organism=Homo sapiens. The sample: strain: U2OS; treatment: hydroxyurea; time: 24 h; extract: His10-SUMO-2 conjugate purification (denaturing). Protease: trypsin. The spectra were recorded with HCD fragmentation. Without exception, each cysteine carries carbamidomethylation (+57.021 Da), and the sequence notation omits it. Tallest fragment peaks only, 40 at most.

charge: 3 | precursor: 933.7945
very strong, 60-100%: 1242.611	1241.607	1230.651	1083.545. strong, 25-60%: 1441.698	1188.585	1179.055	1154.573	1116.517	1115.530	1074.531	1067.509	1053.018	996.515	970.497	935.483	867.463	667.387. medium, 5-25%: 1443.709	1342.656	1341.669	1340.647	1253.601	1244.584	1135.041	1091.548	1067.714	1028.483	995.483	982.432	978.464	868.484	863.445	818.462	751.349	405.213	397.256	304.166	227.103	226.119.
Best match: [Carbamyl]-IFTKPDPQWDSTVSASEAENGVHLK, 0.90
Chemical formula: C123H187N33O42; Precursor error: +3.8 ppm; Cleavages seen: 10 of 24; Protein match: Inactive histone-lysine N-methyltransferase 2E (KMT2E, Q8IZD2); Protein positions: 1372-1396; Protein's organism: Homo sapiens; Residues whose order the peaks leave open: I1-F2, K4-Q8, W9-V13, A18-E19, N20-V22, H23-K25
Peak identities: 226.119 int(PQ), 304.166 b2, 397.256 y3, 405.213 b3, 667.387 y6, 867.463 y8, 970.497 b8, 996.515 y9, 1083.545 y10, 1154.573 y11, 1241.607 y12, 1242.611 y12+i, 1253.601 b10-H2O, 1340.647 b11-H2O